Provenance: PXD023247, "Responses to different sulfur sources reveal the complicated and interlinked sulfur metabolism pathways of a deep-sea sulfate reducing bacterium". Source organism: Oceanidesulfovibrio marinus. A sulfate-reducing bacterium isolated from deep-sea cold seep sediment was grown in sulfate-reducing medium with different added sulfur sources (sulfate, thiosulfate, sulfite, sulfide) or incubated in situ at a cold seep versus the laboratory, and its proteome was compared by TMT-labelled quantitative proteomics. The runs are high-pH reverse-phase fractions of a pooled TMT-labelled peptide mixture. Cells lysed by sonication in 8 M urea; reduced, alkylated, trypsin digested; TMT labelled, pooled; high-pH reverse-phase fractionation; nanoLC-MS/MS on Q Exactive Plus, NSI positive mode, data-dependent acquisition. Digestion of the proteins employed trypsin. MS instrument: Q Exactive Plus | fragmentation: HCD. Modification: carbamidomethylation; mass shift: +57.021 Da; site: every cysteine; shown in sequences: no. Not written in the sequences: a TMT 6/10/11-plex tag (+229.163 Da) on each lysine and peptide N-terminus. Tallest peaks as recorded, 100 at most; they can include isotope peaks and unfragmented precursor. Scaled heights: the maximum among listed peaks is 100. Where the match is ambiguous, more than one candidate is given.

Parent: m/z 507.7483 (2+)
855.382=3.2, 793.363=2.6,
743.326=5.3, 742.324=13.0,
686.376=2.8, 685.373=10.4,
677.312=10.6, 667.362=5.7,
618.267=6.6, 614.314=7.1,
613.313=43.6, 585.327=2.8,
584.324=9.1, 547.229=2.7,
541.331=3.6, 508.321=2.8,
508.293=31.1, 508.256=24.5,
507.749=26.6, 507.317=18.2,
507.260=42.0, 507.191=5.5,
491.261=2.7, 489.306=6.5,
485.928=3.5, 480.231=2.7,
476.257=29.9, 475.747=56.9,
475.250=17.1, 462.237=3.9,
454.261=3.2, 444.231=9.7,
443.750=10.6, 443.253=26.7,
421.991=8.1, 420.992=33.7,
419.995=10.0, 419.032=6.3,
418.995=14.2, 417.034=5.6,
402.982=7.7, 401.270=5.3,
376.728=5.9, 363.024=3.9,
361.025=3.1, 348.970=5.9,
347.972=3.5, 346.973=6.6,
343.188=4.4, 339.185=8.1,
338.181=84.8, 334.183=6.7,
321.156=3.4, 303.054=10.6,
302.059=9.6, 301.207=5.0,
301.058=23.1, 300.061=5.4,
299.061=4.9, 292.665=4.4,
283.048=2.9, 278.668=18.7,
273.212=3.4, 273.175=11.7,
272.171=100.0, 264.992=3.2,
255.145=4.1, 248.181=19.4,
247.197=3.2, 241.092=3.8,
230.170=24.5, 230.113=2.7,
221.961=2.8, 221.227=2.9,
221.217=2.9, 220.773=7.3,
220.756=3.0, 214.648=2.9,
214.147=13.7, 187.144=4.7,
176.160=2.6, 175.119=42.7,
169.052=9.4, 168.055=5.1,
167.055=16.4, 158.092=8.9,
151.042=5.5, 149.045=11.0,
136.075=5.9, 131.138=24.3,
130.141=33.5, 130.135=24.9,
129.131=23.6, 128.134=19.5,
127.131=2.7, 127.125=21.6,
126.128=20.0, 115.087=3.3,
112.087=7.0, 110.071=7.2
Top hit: AGM[Oxidation]GDYR
Reliability: highly likely
Modifications: oxidation on M3
Elemental formula: C39[13C]4H68N11[15N]O14S
Measured neutral mass: 1013.482 Da
Identified fragments: 112.087 -> imm R-NH3, 126.128 -> reporter, 127.125 -> reporter, 127.131 -> reporter, 128.134 -> reporter, 129.131 -> reporter, 130.135 -> reporter, 130.141 -> reporter, 131.138 -> reporter, 136.075 -> imm Y, 158.092 -> y1-NH3, 175.119 -> y1, 230.170 -> intact tag, 273.212 -> a1, 301.207 -> b1, 321.156 -> y2-NH3, 338.181 -> y2, 339.185 -> y2 isotope, 475.747 -> p-CH4SO 2+, 507.749 -> p 2+, 613.313 -> b5-CH4SO, 614.314 -> b5-CH4SO isotope, 677.312 -> b5